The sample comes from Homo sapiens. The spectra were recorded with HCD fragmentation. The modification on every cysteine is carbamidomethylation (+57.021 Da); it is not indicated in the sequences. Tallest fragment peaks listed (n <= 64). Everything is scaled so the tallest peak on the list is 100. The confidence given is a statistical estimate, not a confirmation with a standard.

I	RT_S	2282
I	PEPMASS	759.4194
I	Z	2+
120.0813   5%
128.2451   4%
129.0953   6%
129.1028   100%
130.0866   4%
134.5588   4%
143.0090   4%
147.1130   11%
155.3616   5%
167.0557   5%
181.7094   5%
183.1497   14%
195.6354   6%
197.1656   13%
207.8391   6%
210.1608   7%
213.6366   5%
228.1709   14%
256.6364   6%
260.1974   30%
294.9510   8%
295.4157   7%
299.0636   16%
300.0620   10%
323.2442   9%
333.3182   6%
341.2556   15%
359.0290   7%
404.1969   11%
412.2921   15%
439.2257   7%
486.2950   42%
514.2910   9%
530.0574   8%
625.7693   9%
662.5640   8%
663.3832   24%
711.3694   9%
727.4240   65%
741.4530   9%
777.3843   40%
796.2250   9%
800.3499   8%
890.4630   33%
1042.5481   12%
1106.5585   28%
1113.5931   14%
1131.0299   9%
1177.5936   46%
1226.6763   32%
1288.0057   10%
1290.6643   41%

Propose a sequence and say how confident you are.
KVIASELGSM[+15.9949]PELK (0.99)

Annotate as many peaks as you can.
ion	m/z
y(1)-H2O	129.1028
y(4)	486.2950
y(12)	1290.6643
y(7)	777.3843
y(8)	890.4630
y(2)	260.1974
b(4)	412.2921
b(3)	341.2556
b(2)	228.1709
y(10)-CH4SO	1042.5481
y(1)	147.1130
b(7)	741.4530
b(3)-H2O	323.2442
b(2)-H2O	210.1608
y(1)-NH3	130.0866

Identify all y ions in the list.
y1, y2, y4, y7, y8 and y12.